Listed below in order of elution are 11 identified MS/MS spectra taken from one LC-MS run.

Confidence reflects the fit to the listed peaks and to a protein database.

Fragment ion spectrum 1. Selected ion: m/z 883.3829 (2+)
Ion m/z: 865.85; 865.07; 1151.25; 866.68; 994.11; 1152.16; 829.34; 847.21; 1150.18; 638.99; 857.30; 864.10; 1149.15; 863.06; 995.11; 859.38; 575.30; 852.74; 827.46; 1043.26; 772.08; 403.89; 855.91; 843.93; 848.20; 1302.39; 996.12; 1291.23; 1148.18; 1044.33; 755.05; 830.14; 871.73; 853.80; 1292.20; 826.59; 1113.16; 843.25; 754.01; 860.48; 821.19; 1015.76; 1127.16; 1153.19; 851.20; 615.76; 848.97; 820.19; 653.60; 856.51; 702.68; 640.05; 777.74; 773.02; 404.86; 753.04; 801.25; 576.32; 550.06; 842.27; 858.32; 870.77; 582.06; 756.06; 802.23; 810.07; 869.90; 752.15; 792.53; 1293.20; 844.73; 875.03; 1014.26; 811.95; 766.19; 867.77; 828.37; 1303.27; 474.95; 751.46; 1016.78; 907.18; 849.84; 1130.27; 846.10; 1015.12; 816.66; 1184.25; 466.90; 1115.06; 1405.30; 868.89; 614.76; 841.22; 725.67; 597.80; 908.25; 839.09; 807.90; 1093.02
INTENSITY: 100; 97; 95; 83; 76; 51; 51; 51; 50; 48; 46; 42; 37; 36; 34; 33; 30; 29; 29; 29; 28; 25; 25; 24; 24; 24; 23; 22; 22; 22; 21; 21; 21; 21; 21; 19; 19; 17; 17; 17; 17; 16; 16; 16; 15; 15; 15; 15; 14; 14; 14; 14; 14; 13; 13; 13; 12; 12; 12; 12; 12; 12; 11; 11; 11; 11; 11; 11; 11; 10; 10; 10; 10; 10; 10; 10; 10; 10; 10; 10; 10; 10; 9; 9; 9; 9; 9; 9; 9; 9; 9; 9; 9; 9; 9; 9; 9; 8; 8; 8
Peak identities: y3 +C[Carbamidomethyl]C[Carbamidomethyl]K = 466.90 | y4 +D = 582.06 | y5 +G = 638.99 | y6 +I = 752.15 | y8 +IE = 994.11 | y10++ +TV = 597.80 | y11 +P = 1291.23 | y12 +N = 1405.30 | b4 = 474.95 | b7 +PTV = 772.08 | b9 +IE = 1014.26 | b11 +IG = 1184.25 | b7-NH3 = 755.05 | y5 M+1 = 640.05 | b7-NH3 M+1 = 756.06 | b7 M+1 = 773.02 | y8 M+1 = 995.11 | y11 M+1 = 1292.20
Candidate: AC[Carbamidomethyl]ENPTVIEIGDC[Carbamidomethyl]C[Carbamidomethyl]K (0.99)
Theoretical neutral mass: 1764.7481 Da
Mass error: +1.8 ppm
Matched intensity: 17%
Cleavages seen: 8 of 14

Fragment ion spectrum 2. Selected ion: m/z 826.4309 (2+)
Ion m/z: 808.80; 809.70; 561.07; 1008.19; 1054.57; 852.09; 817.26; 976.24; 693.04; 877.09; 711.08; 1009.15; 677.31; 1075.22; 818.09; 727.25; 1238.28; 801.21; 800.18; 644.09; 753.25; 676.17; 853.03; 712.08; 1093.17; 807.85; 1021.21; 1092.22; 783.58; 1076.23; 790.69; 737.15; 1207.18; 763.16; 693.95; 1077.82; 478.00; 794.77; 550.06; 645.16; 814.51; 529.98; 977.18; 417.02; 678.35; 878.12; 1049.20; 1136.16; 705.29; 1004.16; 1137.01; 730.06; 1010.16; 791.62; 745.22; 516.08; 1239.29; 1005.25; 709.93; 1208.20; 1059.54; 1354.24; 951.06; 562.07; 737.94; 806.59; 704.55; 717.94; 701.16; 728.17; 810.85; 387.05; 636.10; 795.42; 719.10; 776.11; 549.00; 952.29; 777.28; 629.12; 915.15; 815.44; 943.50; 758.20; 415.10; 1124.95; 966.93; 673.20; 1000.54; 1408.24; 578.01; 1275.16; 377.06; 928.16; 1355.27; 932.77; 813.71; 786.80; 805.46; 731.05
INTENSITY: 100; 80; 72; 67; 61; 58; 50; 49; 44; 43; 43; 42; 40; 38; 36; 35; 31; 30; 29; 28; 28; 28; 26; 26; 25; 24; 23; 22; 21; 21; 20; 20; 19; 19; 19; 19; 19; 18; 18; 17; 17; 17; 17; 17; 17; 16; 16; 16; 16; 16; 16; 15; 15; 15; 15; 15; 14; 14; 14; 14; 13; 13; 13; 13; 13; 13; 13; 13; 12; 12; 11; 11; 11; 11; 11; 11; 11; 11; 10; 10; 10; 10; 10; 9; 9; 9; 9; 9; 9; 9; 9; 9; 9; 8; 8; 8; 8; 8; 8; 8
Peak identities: y3 +ETK = 377.06 | y4 +T = 478.00 | y5 +A = 549.00 | y6 +S = 636.10 | y7 +T = 737.15 | y8 +D = 852.09 | y9 +V = 951.06 | y10 +G = 1008.19 | y11 +Q = 1136.16 | y12 +A = 1207.18 | y13 +F = 1354.24 | y14++ +V = 727.25 | b5 = 516.08 | b6 +Q = 644.09 | b7 +G = 701.16 | b8 +V = 800.18 | b9 +D = 915.15 | a4 = 417.02 | a7 = 673.20 | precursor-H2O++ = 817.26 | y8 M+1 = 853.03 | y10 M+1 = 1009.15 | y12 M+1 = 1208.20 | y13 M+1 = 1355.27
Candidate: VVVFAQGVDTSATETK (0.98)
Theoretical neutral mass: 1650.8465 Da
Mass error: +0.5 ppm
Matched intensity: 26%
Cleavages seen: 12 of 15

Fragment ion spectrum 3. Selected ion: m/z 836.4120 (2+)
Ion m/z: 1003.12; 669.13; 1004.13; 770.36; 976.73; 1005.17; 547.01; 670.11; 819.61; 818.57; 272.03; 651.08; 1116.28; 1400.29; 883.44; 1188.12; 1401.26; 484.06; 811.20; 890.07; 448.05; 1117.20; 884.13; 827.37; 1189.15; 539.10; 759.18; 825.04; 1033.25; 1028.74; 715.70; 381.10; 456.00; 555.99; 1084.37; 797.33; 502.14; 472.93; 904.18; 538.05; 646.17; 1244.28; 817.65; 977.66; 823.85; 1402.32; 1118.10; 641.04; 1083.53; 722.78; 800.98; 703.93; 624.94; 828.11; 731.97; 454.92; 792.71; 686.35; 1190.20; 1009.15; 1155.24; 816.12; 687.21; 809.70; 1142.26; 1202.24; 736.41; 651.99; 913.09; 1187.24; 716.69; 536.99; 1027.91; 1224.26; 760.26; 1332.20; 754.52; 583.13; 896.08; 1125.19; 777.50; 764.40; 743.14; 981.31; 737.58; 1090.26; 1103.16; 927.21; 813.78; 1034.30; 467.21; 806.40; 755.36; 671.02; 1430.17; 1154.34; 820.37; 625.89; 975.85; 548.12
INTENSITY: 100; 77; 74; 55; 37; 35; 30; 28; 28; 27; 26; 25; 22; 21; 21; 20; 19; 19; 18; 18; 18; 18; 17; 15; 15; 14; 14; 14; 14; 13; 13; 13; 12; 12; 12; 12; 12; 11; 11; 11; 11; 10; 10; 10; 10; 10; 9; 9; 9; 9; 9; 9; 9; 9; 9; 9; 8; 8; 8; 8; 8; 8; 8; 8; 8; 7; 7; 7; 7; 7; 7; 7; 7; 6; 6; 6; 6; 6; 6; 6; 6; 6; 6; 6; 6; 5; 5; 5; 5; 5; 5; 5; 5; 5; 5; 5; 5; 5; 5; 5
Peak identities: y2 +PR = 272.03 | y4 +PD = 484.06 | y5 +V = 583.13 | y6 +C[Carbamidomethyl] = 743.14 | y8 +PY = 1003.12 | y8++ = 502.14 | y9 +L = 1116.28 | y10 +A = 1187.24 | y11 +G = 1244.28 | y15++ = 800.98 | b7 = 555.99 | b8 +L = 669.13 | b14 = 1400.29 | b7-H2O = 538.05 | b8-H2O = 651.08 | precursor-H2O++ = 827.37 | b8-H2O M+1 = 651.99 | b8 M+1 = 670.11 | y8 M+1 = 1004.13 | y9 M+1 = 1117.20 | b14 M+1 = 1401.26
Candidate: AEVGAGALPYC[Carbamidomethyl]VPDPR (0.99)
Theoretical neutral mass: 1670.8086 Da
Mass error: +0.5 ppm
Matched intensity: 37%
Cleavages seen: 9 of 15

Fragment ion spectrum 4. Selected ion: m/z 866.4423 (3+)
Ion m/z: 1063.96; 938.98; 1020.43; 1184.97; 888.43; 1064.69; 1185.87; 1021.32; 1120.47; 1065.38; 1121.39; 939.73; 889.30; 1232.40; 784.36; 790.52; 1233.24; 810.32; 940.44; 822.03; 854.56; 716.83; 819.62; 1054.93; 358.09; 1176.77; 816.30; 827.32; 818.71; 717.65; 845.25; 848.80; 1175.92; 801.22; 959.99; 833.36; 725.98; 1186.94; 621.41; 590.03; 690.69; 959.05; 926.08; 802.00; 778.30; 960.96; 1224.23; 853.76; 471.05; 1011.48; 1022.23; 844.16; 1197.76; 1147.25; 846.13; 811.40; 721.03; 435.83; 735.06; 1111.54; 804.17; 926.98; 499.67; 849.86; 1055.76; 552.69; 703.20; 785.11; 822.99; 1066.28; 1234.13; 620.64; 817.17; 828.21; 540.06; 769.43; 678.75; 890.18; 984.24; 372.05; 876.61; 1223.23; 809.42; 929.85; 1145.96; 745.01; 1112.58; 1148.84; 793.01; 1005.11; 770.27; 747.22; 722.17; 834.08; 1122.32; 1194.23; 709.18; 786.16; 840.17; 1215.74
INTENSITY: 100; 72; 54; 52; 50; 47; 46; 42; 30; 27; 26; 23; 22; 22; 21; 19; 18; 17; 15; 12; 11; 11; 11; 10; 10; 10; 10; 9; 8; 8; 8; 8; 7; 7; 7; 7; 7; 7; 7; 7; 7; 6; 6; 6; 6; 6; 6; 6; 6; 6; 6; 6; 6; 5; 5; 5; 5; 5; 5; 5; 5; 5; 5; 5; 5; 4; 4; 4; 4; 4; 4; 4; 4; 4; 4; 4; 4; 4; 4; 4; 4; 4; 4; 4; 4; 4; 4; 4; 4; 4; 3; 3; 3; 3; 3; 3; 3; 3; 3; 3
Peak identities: y14++ = 816.30 | y16++ +GS = 888.43 | y17++ +T = 938.98 | y18++ +Y = 1020.43 | y19++ +S = 1063.96 | y20++ +L = 1120.47 | y21++ +E = 1184.97 | y21+++ = 790.52 | b3 +VEE = 358.09
Candidate: VEELSYTGSYLDIEKPINAGDRK (0.99)
Theoretical neutral mass: 2596.3021 Da
Mass error: +1.2 ppm
Matched intensity: 34%
Cleavages seen: 7 of 22

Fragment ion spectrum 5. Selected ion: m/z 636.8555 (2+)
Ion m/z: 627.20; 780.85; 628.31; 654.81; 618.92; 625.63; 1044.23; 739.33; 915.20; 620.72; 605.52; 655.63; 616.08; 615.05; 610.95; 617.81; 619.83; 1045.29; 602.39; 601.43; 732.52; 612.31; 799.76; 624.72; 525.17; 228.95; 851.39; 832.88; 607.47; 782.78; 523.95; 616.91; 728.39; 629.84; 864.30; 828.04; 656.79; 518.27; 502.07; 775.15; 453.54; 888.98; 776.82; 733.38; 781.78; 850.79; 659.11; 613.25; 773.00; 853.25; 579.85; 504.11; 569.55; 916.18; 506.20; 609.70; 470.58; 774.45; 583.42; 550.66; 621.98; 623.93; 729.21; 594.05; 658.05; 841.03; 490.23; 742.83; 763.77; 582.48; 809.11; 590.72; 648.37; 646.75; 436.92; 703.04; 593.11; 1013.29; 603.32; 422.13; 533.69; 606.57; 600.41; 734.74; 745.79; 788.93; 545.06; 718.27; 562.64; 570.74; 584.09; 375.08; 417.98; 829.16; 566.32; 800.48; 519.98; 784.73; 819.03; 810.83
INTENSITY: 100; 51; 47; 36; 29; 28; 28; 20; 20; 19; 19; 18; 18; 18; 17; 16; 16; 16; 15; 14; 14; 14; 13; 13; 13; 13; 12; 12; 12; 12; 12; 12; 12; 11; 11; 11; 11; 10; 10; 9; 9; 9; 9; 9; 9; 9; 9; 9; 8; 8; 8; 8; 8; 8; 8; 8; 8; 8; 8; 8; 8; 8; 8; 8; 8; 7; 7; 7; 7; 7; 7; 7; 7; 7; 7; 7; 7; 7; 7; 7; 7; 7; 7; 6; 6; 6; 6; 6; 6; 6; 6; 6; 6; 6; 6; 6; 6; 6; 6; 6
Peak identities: y6 = 658.05 | y9 +SGL = 915.20 | y10 +E = 1044.23 | b2 +VE = 228.95 | b5 +ESG = 502.07 | b6 +L = 615.05 | b10 = 1013.29 | y5-H2O = 525.17 | y9 M+1 = 916.18 | y10 M+1 = 1045.29
Candidate: VEESGLDVALLK (0.90)
Theoretical neutral mass: 1271.6973 Da
Mass error: -0.7 ppm
Matched intensity: 11%
Cleavages seen: 5 of 11

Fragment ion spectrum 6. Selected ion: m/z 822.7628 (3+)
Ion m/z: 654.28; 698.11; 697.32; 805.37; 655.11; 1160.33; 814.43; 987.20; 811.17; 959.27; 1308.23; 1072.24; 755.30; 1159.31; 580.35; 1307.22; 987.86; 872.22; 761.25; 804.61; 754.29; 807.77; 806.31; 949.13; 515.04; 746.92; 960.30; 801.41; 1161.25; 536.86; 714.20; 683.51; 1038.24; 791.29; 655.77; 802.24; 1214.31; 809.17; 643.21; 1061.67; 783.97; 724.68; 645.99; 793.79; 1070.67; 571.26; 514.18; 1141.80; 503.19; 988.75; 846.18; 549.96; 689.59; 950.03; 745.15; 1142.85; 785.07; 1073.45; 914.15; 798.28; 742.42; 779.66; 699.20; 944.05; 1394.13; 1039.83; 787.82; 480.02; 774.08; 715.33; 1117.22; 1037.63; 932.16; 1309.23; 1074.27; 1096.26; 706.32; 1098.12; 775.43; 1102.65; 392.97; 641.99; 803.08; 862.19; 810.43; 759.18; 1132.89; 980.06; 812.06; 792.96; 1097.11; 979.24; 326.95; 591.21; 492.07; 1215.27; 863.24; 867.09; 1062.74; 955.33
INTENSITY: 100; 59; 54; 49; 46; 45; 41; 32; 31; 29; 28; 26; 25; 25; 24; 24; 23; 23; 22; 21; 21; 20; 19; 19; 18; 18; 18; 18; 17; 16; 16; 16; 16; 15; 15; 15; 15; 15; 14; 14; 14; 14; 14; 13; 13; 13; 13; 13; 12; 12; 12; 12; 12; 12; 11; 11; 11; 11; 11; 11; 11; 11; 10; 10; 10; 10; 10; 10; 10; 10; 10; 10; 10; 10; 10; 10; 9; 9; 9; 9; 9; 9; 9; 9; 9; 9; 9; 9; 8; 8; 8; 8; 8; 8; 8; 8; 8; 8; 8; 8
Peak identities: y3 +MDK = 392.97 | y4 +V = 492.07 | y5 +V = 591.21 | y9 = 1096.26 | y11 +PN = 1307.22 | y11++ = 654.28 | y12++ +S = 698.11 | y13++ +L = 754.29 | y14++ +I = 811.17 | b4 = 326.95 | b9 = 846.18 | b10 +I = 959.27 | b10++ = 480.02 | b11 +L = 1072.24 | b11++ = 536.86 | b12 +S = 1159.31 | b12++ = 580.35 | b19++ = 987.86 | b22++ +VMD = 1160.33 | b10 M+1 = 960.30 | y9 M+1 = 1097.11
Candidate: IAAAPSHVVILSPNNFDEVVMDK (0.98)
Theoretical neutral mass: 2465.2624 Da
Mass error: +1.7 ppm
Matched intensity: 31%
Cleavages seen: 10 of 22

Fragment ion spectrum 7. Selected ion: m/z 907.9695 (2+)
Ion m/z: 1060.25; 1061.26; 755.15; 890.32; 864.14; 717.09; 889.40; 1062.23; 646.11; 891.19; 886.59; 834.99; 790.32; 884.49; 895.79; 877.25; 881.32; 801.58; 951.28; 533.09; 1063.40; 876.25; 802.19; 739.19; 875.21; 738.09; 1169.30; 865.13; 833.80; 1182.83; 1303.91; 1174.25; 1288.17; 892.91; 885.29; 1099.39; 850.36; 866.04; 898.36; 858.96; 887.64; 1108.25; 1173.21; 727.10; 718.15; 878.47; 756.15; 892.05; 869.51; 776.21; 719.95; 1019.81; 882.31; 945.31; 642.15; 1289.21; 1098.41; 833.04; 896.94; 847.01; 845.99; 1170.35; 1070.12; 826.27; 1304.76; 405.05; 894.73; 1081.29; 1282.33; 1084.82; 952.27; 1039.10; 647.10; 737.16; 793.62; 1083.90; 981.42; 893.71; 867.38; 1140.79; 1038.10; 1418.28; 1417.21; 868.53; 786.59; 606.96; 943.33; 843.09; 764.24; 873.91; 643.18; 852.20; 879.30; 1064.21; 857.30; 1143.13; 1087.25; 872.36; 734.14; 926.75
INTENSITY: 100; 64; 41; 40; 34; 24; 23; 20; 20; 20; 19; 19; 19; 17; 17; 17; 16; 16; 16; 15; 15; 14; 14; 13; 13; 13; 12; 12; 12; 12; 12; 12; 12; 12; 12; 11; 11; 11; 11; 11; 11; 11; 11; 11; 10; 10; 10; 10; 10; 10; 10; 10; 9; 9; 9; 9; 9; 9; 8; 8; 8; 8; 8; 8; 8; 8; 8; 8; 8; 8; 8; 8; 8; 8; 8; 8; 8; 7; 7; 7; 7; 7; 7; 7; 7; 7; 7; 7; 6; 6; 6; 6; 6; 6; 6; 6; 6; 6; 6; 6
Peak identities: y3 +DDR = 405.05 | y4 +Q = 533.09 | y5 +L = 646.11 | y6 +A = 717.09 | y7 +F = 864.14 | y9 +PV = 1060.25 | b6 = 642.15 | b7 +L = 755.15 | b8 +P = 852.20 | b9 +V = 951.28 | b10 +F = 1098.41 | y8-H2O = 945.31 | b7-H2O = 737.16 | b7-NH3 = 738.09 | b10-NH3 = 1081.29 | a7 = 727.10 | y5 M+1 = 647.10 | y6 M+1 = 718.15 | b7 M+1 = 756.15 | y7 M+1 = 865.13 | b9 M+1 = 952.27 | y9 M+1 = 1061.26
Candidate: VLGQEDLPVFALQDDR (0.99)
Theoretical neutral mass: 1813.9210 Da
Mass error: +1.9 ppm
Matched intensity: 34%
Cleavages seen: 8 of 15

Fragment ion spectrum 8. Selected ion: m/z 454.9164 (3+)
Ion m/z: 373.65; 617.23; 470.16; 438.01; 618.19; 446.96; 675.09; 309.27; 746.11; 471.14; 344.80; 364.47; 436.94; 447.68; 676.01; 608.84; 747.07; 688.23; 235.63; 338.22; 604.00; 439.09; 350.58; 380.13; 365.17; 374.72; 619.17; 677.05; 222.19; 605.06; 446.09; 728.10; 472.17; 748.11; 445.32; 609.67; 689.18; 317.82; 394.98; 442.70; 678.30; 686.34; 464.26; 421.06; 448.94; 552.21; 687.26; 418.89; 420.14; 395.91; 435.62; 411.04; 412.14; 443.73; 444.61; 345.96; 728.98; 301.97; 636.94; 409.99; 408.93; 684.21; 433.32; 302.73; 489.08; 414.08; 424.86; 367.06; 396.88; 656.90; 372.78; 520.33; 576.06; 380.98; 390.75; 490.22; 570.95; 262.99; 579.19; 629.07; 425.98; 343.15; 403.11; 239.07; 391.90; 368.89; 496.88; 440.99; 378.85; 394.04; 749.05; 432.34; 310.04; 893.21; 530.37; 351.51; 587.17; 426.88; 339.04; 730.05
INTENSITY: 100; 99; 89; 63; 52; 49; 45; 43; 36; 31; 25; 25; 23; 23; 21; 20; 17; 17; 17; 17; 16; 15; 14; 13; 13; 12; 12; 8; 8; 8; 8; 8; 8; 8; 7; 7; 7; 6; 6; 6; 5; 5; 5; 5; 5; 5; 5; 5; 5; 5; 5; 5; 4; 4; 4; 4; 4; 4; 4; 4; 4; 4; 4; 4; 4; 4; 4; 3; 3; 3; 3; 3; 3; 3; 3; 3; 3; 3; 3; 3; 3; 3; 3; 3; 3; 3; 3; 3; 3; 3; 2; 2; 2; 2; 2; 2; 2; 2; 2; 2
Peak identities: y4 = 470.16 | y4++ = 235.63 | y5 +F = 617.23 | y5++ = 309.27 | y6 +A = 688.23 | y6++ = 344.80 | y7++ +A = 380.13 | b4 = 489.08 | b5 +D = 604.00 | b6 +A = 675.09 | b6++ = 338.22 | b7 +A = 746.11 | b7++ = 373.65 | b8 +F = 893.21 | b8++ = 446.96 | b11++ +PLL = 608.84 | b7-H2O++ = 364.47 | y8++ or b8-H2O++ = 438.01 | y4 M+1 = 471.14 | b5 M+1 = 605.06 | y5 M+1 = 618.19 | b6 M+1 = 676.01 | y6 M+1 = 689.18 | b7 M+1 = 747.07
Candidate: M[Oxidation]ELVDAAFPLLK (0.99)
Theoretical neutral mass: 1361.7265 Da
Mass error: +0.7 ppm
Matched intensity: 67%
Cleavages seen: 6 of 11

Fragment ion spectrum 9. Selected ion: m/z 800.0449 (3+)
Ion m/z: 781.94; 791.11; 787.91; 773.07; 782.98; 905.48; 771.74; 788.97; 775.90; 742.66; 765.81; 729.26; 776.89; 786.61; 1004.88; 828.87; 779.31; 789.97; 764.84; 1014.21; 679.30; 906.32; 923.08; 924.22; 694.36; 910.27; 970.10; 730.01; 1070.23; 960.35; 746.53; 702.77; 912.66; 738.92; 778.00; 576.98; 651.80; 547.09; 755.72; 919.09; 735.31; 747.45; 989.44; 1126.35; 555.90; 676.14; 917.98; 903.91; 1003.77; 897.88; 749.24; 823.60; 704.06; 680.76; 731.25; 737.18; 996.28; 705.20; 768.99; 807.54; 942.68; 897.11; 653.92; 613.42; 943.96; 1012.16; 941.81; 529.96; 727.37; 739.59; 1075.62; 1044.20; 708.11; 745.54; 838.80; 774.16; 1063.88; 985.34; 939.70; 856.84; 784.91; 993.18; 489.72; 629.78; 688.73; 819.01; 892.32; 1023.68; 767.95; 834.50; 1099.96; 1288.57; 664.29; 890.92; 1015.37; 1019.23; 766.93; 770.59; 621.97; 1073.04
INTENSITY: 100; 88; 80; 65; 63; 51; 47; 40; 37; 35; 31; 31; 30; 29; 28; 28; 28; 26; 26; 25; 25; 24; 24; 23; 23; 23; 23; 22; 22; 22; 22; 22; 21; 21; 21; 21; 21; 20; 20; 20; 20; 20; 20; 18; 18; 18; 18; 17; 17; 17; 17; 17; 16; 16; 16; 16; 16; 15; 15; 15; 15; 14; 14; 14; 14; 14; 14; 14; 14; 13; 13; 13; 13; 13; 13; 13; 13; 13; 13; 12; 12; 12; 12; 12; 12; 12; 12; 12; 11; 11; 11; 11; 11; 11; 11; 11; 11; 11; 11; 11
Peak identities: y11++ = 576.98 | y16++ = 912.66 | b13++ = 702.77 | b18++ = 970.10 | b14-H2O++ = 729.26
Candidate: STDASLDEWLQGTAFTQSQANK (0.85)
Theoretical neutral mass: 2397.1084 Da
Mass error: +1.8 ppm
Matched intensity: 5%
Cleavages seen: 4 of 21

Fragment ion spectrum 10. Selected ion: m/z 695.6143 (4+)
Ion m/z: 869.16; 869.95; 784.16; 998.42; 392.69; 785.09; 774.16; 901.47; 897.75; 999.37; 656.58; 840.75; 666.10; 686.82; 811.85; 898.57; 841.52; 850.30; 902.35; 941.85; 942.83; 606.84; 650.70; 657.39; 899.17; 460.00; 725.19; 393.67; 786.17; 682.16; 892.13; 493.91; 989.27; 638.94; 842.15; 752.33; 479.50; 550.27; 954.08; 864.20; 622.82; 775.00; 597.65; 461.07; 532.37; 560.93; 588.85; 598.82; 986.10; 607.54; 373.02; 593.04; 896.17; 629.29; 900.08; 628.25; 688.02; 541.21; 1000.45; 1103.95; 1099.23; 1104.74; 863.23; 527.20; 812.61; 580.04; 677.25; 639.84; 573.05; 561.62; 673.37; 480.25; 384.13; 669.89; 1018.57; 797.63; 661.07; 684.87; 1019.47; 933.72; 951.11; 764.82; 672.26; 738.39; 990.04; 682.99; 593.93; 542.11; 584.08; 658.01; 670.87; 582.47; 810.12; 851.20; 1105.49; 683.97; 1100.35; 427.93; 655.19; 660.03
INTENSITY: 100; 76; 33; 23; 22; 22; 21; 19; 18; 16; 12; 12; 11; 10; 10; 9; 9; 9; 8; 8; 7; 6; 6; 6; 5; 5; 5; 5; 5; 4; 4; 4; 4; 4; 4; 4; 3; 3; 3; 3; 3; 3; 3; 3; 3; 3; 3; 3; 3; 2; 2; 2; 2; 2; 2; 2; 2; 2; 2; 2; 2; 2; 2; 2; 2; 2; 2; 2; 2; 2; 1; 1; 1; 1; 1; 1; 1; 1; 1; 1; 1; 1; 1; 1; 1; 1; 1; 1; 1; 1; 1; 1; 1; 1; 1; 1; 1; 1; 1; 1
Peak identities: y3 +PEK = 373.02 | y7 = 784.16 | y7++ = 392.69 | y14++ = 840.75 | y15++ +L = 897.75 | y16++ +L = 954.08 | y20+++ = 811.85 | y21+++ +D = 850.30 | y22+++ +G = 869.16 | b13++ = 752.33 | b16++ +LHE = 941.85 | b17++ +I = 998.42 | b17+++ = 666.10 | y19+++ or b20+++ = 774.16
Candidate: SSGDLFHELLLYQLHEIPNISPEK (0.99)
Theoretical neutral mass: 2778.4228 Da
Mass error: +1.9 ppm
Matched intensity: 43%
Cleavages seen: 10 of 23

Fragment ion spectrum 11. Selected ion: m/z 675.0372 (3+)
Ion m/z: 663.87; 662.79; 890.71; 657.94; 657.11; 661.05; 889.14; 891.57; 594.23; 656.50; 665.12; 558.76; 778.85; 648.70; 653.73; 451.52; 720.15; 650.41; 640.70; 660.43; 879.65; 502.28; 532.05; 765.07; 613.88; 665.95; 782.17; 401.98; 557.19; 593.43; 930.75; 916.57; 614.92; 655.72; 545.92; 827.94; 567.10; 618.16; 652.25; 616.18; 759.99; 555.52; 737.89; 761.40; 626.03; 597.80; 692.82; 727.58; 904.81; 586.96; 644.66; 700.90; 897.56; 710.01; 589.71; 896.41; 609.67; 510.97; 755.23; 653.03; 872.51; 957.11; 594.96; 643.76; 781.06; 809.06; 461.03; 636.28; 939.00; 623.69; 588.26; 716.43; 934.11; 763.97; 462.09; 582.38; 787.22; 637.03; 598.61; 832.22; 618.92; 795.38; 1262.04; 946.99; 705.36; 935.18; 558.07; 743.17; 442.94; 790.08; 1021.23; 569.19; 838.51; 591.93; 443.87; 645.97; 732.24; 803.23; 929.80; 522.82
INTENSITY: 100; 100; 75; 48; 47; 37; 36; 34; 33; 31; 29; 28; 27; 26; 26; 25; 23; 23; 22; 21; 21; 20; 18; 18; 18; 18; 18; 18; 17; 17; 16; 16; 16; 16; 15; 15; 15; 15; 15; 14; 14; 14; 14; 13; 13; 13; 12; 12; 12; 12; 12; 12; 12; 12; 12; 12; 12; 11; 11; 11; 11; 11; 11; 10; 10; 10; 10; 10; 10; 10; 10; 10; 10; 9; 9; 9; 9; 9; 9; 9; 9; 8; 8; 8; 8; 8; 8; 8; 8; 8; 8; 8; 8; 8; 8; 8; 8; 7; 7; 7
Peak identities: y4 = 461.03 | y5 +A = 532.05 | y8 +EDI = 889.14 | y12++ = 652.25 | y14++ +YL = 790.08 | y16++ +QT = 904.81 | b6 = 720.15 | b9 +TLS = 1021.23 | b17++ = 939.00 | y4-H2O = 442.94 | b7-H2O = 803.23 | b17-H2O++ = 929.80
Candidate: LTQTYLTLSLEDIANTVK (0.90)
Theoretical neutral mass: 2022.0885 Da
Mass error: +0.6 ppm
Matched intensity: 9%
Cleavages seen: 8 of 17

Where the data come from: The enzyme used for digestion was trypsin. MS/MS fragmentation: CID. Fragment m/z values are accurate only to about 0.5.